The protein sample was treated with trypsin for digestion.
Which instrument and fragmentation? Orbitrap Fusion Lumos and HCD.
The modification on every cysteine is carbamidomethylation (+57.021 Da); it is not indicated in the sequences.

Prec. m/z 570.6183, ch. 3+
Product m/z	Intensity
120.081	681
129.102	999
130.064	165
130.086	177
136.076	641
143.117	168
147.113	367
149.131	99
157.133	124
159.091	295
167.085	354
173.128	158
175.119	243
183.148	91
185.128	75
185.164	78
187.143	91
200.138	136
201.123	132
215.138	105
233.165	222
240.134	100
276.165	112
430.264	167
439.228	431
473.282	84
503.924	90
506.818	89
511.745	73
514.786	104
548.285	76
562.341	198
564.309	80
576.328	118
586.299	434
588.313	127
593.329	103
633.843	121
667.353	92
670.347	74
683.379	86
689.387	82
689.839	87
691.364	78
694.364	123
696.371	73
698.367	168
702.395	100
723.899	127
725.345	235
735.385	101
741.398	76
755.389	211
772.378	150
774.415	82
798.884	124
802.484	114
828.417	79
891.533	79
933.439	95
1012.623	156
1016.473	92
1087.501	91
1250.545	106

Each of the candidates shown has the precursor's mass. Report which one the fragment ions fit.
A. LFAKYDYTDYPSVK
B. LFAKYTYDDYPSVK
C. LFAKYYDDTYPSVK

C fits best. Number of matched b and y ions: 8 for A, 8 for B and 10 for C.

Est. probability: 99%
Assignments:
Imm-F 120.081
y1-18 129.102
y1-17 130.086
Imm-Y 136.076
y1 147.113
a2 233.165
y4 430.264
y5 593.329
y11^2+ 689.839
y6 694.364
y12^2+ 725.345
y13^2+ 798.884
b8 1016.473
y9 1087.501
y10 1250.545